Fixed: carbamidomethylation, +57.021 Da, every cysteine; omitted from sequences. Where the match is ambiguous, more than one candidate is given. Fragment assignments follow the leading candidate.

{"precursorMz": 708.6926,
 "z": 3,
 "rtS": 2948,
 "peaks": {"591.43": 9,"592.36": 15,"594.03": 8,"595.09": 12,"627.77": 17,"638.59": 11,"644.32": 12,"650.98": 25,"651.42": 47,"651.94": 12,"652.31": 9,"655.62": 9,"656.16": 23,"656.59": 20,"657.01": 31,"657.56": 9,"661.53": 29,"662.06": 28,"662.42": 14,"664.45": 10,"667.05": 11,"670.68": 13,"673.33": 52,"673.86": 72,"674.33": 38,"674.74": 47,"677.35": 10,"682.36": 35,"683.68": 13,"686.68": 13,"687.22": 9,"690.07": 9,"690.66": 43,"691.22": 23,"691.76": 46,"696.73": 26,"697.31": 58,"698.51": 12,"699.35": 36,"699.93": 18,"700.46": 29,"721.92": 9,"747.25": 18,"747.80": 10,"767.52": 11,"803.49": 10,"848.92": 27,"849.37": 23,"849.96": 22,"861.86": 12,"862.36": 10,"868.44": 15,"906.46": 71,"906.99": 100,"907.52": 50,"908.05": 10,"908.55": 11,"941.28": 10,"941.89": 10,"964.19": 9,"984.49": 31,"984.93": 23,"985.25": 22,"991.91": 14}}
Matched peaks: y13++ 661.53, y17++ 848.92, y18++ 906.46, y20++ 984.49, b9 803.49, y20+++ or b15++ 657.01, y14++ or y21+++ 690.07
Plausible peptides:
#1 GVGVDGFNGGVIGSPINQGSHR: 0.90
Modifications: none; Chemical formula: C90H142N30O30; Theoretical neutral mass: 2123.0508 Da; Intensity explained: 14%; Order taken from the database: G1-V2, G3-V4, G6-G9, G10-R22

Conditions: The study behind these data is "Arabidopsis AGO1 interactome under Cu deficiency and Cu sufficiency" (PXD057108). The sample derives from Arabidopsis thaliana. The study searches for proteins interacting with ARGONAUTE 1 (AGO1) in Arabidopsis seedlings grown under copper deficiency or copper sufficiency. Twin-Strep-tagged AGO1 complexes from independent transgenic lines were affinity purified and identified by tandem MS, with a TST-GFP line as a control for nonspecific binding. Sample conditions: strain: Col-0; material: seedlings; time: 12 days growth; extract: Strep-Tactin affinity purification of TST-AGO1 complexes. Digestion of the proteins employed trypsin. These are CID spectra acquired on Orbitrap Fusion. Fragment tolerance: 0.5 m/z.